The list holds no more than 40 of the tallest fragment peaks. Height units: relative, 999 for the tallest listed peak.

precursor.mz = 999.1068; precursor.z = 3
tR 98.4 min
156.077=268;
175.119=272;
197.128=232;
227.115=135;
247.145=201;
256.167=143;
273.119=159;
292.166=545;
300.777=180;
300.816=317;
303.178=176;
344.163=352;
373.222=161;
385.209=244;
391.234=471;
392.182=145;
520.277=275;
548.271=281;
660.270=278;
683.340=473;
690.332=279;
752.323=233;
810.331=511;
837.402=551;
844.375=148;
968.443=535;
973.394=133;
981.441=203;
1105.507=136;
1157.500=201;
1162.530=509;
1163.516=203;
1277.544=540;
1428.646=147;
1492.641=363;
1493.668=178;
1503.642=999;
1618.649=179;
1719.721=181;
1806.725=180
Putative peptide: YKVEYPVM[Oxidation]YSTDPEN[Deamidated]GHMFNC[Carbamidomethyl]IQR - fairly confident; else YKVEYP[Oxidation]VMYSTDPEN[Deamidated]GHMFNC[Carbamidomethyl]IQR - doubtful
Theoretical neutral mass: 2994.2987 Da; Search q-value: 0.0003; Protein: Microsomal glutathione S-transferase 3 (Mgst3, D4ADS4); Species: Rattus norvegicus; Neutral mass: 2994.299 Da; Residues whose order the peaks leave open: Y1-K2, P6-Y9, P13-E14, N20-I22
Marked peaks for the leading candidate: 175.119: y1; 197.128: internal-PV; 292.166: b2; 303.178: y2; 344.163: internal-PVM[Oxidation]; 373.222: b3-H2O; 391.234: b3; 392.182: internal-VEY; 520.277: b4; 683.340: b5; 690.332: y5; 752.323: y12 2+; 837.402: y6; 968.443: y7; 1105.507: y8; 1162.530: y9; 1277.544: y10; 1492.641: b12; 1503.642: y12; 1618.649: y13; 1719.721: y14; 1806.725: y15

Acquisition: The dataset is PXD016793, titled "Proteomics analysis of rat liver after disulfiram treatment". Sample from Rattus norvegicus. Experimental condition: strain: Sprague-Dawley; material: liver; treatment: disulfiram; dose: 100 mg/kg body weight; medium: standard diet; time: 12 weeks. Proteolytic enzyme: trypsin. Note that the data were acquired on Q Exactive with HCD fragmentation.